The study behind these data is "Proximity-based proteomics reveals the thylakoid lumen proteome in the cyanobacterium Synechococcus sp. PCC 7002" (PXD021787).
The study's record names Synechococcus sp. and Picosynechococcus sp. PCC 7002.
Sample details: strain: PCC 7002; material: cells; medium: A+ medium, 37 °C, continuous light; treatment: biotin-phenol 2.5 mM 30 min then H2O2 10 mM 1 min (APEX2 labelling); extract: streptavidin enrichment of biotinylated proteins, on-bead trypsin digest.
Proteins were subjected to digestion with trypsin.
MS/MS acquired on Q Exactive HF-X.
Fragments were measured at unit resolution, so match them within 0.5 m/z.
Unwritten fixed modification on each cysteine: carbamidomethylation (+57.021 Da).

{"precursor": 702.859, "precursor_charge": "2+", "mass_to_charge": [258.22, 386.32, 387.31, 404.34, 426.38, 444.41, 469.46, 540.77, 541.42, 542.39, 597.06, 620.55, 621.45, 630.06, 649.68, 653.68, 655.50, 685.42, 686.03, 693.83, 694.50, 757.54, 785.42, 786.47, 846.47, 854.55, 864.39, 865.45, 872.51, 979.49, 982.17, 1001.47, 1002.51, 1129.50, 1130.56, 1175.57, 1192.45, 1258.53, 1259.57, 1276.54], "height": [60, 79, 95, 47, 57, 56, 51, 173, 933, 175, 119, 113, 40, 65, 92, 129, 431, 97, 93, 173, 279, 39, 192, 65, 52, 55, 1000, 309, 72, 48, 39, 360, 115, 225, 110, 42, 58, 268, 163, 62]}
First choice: VLGRDPFSEQEK 0.99
Modified residues: none
Calculated mass: 1403.7045 Da
Explained intensity: 76%
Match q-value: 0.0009
Protein: Phycobilisome rod-core linker polypeptide CpcG (cpcG, Q05238)
Location: 111-122
Neutral mass: 1403.703 Da
Order taken from the database: G3-R4, P6-F7
Fragment ions: {"y2-H2O": 258.22, "y3-H2O": 386.32, "y3-NH3": 387.31, "y3": 404.34, "b4": 426.38, "b5": 541.42, "b5 M+1": 542.39, "y10 2+": 597.06, "y11 2+": 653.68, "parent-H2O 2+": 693.83, "a7": 757.54, "b7": 785.42, "b7 M+1": 786.47, "y7-H2O": 846.47, "b8-H2O": 854.55, "y7": 864.39, "y7 M+1": 865.45, "b8": 872.51, "y8": 979.49, "b9": 1001.47, "b9 M+1": 1002.51, "b10": 1129.50, "b10 M+1": 1130.56, "y10-NH3": 1175.57, "y10": 1192.45, "b11": 1258.53, "b11 M+1": 1259.57}